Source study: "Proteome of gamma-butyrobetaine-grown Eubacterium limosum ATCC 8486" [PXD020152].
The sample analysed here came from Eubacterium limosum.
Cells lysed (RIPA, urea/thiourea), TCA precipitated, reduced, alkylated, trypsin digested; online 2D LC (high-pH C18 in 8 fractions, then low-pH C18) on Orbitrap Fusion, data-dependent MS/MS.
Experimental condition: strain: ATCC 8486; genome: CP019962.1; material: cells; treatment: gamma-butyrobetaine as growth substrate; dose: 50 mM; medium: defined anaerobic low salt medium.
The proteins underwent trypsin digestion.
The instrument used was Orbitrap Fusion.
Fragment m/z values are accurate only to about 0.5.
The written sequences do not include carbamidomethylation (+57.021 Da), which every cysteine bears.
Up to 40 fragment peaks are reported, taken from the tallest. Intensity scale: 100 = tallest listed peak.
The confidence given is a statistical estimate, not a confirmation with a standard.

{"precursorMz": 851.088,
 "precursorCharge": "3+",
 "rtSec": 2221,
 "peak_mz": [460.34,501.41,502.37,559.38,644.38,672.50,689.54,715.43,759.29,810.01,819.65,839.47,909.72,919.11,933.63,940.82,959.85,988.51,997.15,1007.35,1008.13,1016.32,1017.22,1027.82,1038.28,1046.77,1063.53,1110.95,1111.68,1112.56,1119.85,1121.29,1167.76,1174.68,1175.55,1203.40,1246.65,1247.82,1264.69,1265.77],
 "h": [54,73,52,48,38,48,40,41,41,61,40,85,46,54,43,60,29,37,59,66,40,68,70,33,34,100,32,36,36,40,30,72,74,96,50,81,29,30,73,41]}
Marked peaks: 460.34 [y4], 559.38 [y5], 644.38 [b10 2+], 672.50 [y6], 689.54 [y12 2+], 759.29 [b12 2+], 810.01 [b13 2+], 819.65 [y7], 933.63 [y8], 940.82 [b15 2+], 997.15 [b16 2+], 1046.77 [b17 2+], 1110.95 [b18 2+], 1121.29 [y19 2+], 1167.76 [b19 2+], 1174.68 [b9], 1175.55 [b9 13C], 1203.40 [b20 2+], 1246.65 [y11-H2O], 1264.69 [y11], 1265.77 [y11 13C]
Putative IDs:
  YFYTNKDEIIDDTNFIVELAK 0.99
Mods: none; Formula: C118H175N25O38; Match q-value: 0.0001; Measured neutral mass: 2550.242 Da